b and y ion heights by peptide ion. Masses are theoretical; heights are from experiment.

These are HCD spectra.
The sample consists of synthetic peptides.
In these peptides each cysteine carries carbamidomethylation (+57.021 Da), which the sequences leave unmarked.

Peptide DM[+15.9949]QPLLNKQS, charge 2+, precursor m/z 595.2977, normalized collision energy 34
- 263.070 | 1.000 = b2,
- 391.128 | 0.337 = b3,
- 799.467 | 0.293 = y7,
- 362.203 | 0.196 = y3,
- 476.246 | 0.149 = y4,
- 234.108 | 0.133 = y2,
- 589.330 | 0.080 = y5,
- 106.050 | 0.060 = y1,
- 601.265 | 0.042 = b5,
- 714.349 | 0.035 = b6,
- 400.237 | 0.032 = y7++,
- 488.181 | 0.031 = b4,
- 702.414 | 0.023 = y6,
- 478.747 | 0.014 = b8++,
- 927.526 | 0.011 = y8,
- 828.392 | 0.010 = b7,
- 542.776 | 0.005 = b9++,
- 956.487 | 0.004 = b8,
- 464.267 | 0.003 = y8++

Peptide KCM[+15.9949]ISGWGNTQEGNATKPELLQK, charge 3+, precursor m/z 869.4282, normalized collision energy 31
- 727.435 | 1.000 = y6,
- 1198.679 | 0.343 = y11,
- 879.385 | 0.336 = b7,
- 956.578 | 0.308 = y8,
- 1327.722 | 0.269 = y12,
- 147.113 | 0.263 = y1,
- 1029.516 | 0.249 = y19++,
- 275.171 | 0.219 = y2,
- 864.450 | 0.200 = y16++,
- 1050.450 | 0.194 = b9,
- 576.252 | 0.178 = b10++,
- 1027.615 | 0.166 = y9,
- 388.255 | 0.165 = y3,
- 855.530 | 0.160 = y7,
- 599.843 | 0.156 = y11++,
- 549.252 | 0.141 = b4,
- 825.854 | 0.135 = b15++,
- 936.407 | 0.121 = b8,
- 1151.497 | 0.114 = b10,
- 501.340 | 0.105 = y4,
- 1086.058 | 0.095 = y20++,
- 636.284 | 0.085 = b5,
- 986.000 | 0.083 = y18++,
- 778.918 | 0.082 = y14++,
- 1141.658 | 0.081 = y10,
- 289.133 | 0.076 = b2,
- 693.306 | 0.075 = b6,
- 1455.780 | 0.074 = y13,
- 571.332 | 0.074 = y10++,
- 1279.556 | 0.070 = b11,
- 428.269 | 0.061 = y7++,
- 1239.591 | 0.060 = y22++,
- 1408.598 | 0.058 = b12,
- 1230.586 | 0.050 = b22++

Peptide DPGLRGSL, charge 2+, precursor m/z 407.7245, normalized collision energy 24
- 350.211 | 1.000 = y7++,
- 602.362 | 0.704 = y6,
- 213.087 | 0.167 = b2,
- 432.257 | 0.163 = y4,
- 545.341 | 0.112 = y5,
- 132.102 | 0.102 = y1,
- 270.108 | 0.100 = b3,
- 342.177 | 0.078 = b7++,
- 683.347 | 0.067 = b7,
- 301.685 | 0.053 = y6++,
- 383.193 | 0.030 = b4,
- 699.415 | 0.030 = y7,
- 276.155 | 0.026 = y3,
- 219.134 | 0.024 = y2,
- 539.294 | 0.023 = b5,
- 596.315 | 0.015 = b6,
- 298.661 | 0.005 = b6++

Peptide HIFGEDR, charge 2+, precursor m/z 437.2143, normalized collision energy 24
- 623.278 | 1.000 = y5,
- 251.150 | 0.434 = b2,
- 736.362 | 0.297 = y6,
- 175.119 | 0.152 = y1,
- 476.210 | 0.102 = y4,
- 699.310 | 0.058 = b6,
- 290.146 | 0.035 = y2,
- 398.219 | 0.021 = b3,
- 584.283 | 0.018 = b5,
- 368.685 | 0.006 = y6++,
- 455.240 | 0.005 = b4,
- 419.188 | 0.005 = y3

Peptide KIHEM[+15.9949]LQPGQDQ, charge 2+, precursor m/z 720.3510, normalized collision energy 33
- 544.236 | 1.000 = y5,
- 896.466 | 0.657 = b7,
- 262.103 | 0.309 = y2,
- 147.076 | 0.301 = y1,
- 768.407 | 0.127 = b6,
- 379.245 | 0.086 = b3,
- 448.737 | 0.068 = b7++,
- 647.316 | 0.067 = b11++,
- 1178.599 | 0.061 = b10,
- 508.288 | 0.060 = b4,
- 1050.540 | 0.055 = b9,
- 447.183 | 0.055 = y4,
- 589.803 | 0.055 = b10++,
- 390.162 | 0.051 = y3,
- 1293.626 | 0.032 = b11,
- 525.774 | 0.031 = b9++,
- 497.263 | 0.027 = b8++,
- 242.186 | 0.025 = b2

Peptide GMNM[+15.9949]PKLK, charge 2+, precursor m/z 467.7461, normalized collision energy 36
- 485.345 | 1.000 = y4,
- 260.197 | 0.347 = y2,
- 147.113 | 0.330 = y1,
- 303.112 | 0.296 = b3,
- 746.423 | 0.295 = y6,
- 189.069 | 0.240 = b2,
- 632.380 | 0.144 = y5,
- 388.292 | 0.112 = y3,
- 450.148 | 0.075 = b4,
- 373.715 | 0.038 = y6++,
- 316.694 | 0.028 = y5++,
- 439.235 | 0.023 = y7++,
- 243.176 | 0.007 = y4++,
- 338.151 | 0.006 = b6++

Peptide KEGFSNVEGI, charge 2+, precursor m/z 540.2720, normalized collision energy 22
- 891.421 | 1.000 = b8,
- 189.123 | 0.810 = y2,
- 762.378 | 0.473 = b7,
- 948.442 | 0.357 = b9,
- 132.102 | 0.208 = y1,
- 531.277 | 0.182 = y5,
- 318.166 | 0.169 = y3,
- 663.310 | 0.122 = b6,
- 474.725 | 0.109 = b9++,
- 462.235 | 0.087 = b4,
- 446.214 | 0.084 = b8++,
- 417.234 | 0.036 = y4,
- 381.693 | 0.034 = b7++,
- 618.309 | 0.031 = y6,
- 549.267 | 0.029 = b5,
- 822.399 | 0.017 = y8,
- 258.145 | 0.010 = b2,
- 315.166 | 0.007 = b3

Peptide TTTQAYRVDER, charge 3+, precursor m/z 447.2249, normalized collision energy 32
- 569.286 | 1.000 = y9++,
- 304.162 | 0.684 = y2,
- 619.810 | 0.297 = y10++,
- 518.757 | 0.244 = b9++,
- 518.762 | 0.244 = y8++,
- 454.733 | 0.143 = y7++,
- 203.103 | 0.138 = b2,
- 175.119 | 0.105 = y1,
- 419.214 | 0.040 = y6++,
- 518.257 | 0.034 = y4,
- 337.683 | 0.009 = y5++

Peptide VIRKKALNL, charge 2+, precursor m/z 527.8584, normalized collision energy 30
- 462.311 | 1.000 = b8++,
- 809.572 | 0.673 = b7,
- 405.290 | 0.520 = b7++,
- 246.145 | 0.455 = y2,
- 625.451 | 0.312 = b5

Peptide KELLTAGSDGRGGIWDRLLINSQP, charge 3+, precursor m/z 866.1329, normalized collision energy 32
- 1057.043 | 1.000 = y20++,
- 841.460 | 0.898 = y15++,
- 116.071 | 0.828 = y1,
- 1170.127 | 0.611 = y22++,
- 1113.585 | 0.543 = y21++,
- 1006.519 | 0.433 = y19++,
- 371.229 | 0.395 = b3,
- 1234.648 | 0.340 = y23++,
- 971.000 | 0.303 = y18++,
- 258.145 | 0.294 = b2,
- 940.557 | 0.294 = y8,
- 1241.664 | 0.272 = y10,
- 484.313 | 0.259 = b4,
- 1241.164 | 0.158 = b23++,
- 915.478 | 0.147 = b9,
- 1177.135 | 0.141 = b22++,
- 1133.619 | 0.078 = b21++,
- 585.361 | 0.073 = b5,
- 656.398 | 0.064 = b6,
- 1020.055 | 0.054 = b19++,
- 963.513 | 0.052 = b18++,
- 898.974 | 0.048 = y16++,
- 1242.644 | 0.046 = b13,
- 1076.597 | 0.046 = b20++,
- 828.921 | 0.040 = b16++,
- 972.500 | 0.034 = b10,
- 906.971 | 0.025 = b17++,
- 244.129 | 0.020 = y2,
- 564.804 | 0.020 = b11++

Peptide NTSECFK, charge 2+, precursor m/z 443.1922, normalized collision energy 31
- 670.286 | 1.000 = y5,
- 147.113 | 0.504 = y1,
- 583.254 | 0.450 = y4,
- 454.212 | 0.390 = y3,
- 294.181 | 0.222 = y2,
- 771.334 | 0.218 = y6,
- 216.098 | 0.217 = b2,
- 386.171 | 0.076 = y6++

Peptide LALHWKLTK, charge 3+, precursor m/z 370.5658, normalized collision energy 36
- 147.113 | 1.000 = y1,
- 248.160 | 0.913 = y2,
- 675.419 | 0.893 = y5,
- 406.742 | 0.885 = y6++,
- 361.245 | 0.790 = y3,
- 489.340 | 0.554 = y4,
- 185.128 | 0.339 = b2,
- 812.478 | 0.289 = y6,
- 749.446 | 0.072 = b6,
- 463.285 | 0.067 = y7++,
- 375.227 | 0.028 = b6++,
- 498.803 | 0.022 = y8++

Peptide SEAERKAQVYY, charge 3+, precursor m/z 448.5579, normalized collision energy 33
- 182.081 | 1.000 = y1,
- 217.082 | 0.722 = b2,
- 345.145 | 0.170 = y2,
- 450.730 | 0.130 = b8++,
- 500.265 | 0.118 = b9++,
- 900.453 | 0.111 = b8,
- 288.119 | 0.097 = b3,
- 573.263 | 0.082 = b5,
- 564.296 | 0.066 = y9++,
- 772.395 | 0.059 = b7,
- 701.358 | 0.053 = b6,
- 386.701 | 0.038 = b7++,
- 464.256 | 0.021 = y7++,
- 581.796 | 0.019 = b10++,
- 999.522 | 0.017 = b9,
- 417.162 | 0.015 = b4,
- 386.205 | 0.009 = y6++